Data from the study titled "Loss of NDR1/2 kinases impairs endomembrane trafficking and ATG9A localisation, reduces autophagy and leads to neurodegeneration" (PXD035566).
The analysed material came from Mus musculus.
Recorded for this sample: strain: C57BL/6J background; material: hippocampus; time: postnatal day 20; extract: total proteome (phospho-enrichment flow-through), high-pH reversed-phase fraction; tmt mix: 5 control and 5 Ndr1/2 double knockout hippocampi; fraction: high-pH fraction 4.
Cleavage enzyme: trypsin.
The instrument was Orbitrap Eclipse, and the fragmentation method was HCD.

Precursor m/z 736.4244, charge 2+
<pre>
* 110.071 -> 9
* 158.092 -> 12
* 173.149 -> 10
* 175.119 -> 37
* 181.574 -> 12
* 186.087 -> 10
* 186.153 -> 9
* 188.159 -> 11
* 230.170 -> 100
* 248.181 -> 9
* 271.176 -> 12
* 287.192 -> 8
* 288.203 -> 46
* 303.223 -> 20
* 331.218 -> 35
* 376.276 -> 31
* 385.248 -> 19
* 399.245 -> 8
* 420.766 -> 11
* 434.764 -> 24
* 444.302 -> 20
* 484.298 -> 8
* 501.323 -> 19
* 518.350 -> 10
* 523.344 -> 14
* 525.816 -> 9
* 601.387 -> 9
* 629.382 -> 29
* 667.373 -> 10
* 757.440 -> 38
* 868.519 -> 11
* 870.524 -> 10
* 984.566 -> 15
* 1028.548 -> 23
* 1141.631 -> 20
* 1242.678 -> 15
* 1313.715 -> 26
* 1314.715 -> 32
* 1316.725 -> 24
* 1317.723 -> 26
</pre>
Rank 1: [TMT6plex]-TLGQQLNAELR
How sure: 99%
Modifications: a TMT 6/10/11-plex tag on the N-terminus
Theoretical neutral mass: 1470.8357 Da
Mass error: -1.0 ppm
Backbone bonds with an ion: 9 of 10
Source protein: Capping protein, Arp2/3 and myosin-I linker protein 2 (Carmil2, Q3V3V9)
Residues: 1179-1189
Species: Mus musculus
Neutral mass: 1470.834 Da
Matched peaks: y1-NH3 at 158.092, y1 at 175.119, internal GQ at 186.087, tag ion at 230.170, y2-NH3 at 271.176, y2 at 288.203, a1 at 303.223, b1 at 331.218, b2 at 444.302, b3 at 501.323, a4 at 601.387, b4 at 629.382, b5 at 757.440, b6 at 870.524, b7 at 984.566, y9 at 1028.548, y10 at 1141.631